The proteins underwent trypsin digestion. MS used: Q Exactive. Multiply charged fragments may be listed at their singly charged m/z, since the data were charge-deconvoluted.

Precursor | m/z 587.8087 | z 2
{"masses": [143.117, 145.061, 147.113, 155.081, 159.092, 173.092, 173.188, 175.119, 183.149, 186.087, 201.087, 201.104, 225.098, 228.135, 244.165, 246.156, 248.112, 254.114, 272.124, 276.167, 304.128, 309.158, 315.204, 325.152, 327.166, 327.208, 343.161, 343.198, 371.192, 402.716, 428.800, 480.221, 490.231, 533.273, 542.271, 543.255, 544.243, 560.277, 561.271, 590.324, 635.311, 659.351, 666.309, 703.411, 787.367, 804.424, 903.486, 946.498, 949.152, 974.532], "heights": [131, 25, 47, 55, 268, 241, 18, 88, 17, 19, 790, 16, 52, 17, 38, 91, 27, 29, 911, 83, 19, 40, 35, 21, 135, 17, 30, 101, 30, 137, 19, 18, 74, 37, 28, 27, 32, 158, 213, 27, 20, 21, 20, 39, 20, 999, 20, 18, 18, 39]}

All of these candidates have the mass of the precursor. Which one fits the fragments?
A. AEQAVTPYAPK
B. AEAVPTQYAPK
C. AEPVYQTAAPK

Which one? B, AEAVPTQYAPK. For the b and y ions, the match counts are 5 for A, 10 for B and 6 for C.

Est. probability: 0.99
Peak annotations: {"147.113": "y1", "173.092": "a2", "201.087": "b2", "244.165": "y2", "254.114": "b3-H2O", "272.124": "b3", "309.158": "int. PTQ-H2O", "315.204": "y3", "327.166": "int. PTQ", "343.198": "a4", "371.192": "b4", "402.716": "y7²⁺", "490.231": "int. PTQY", "804.424": "y7", "903.486": "y8", "974.532": "y9"}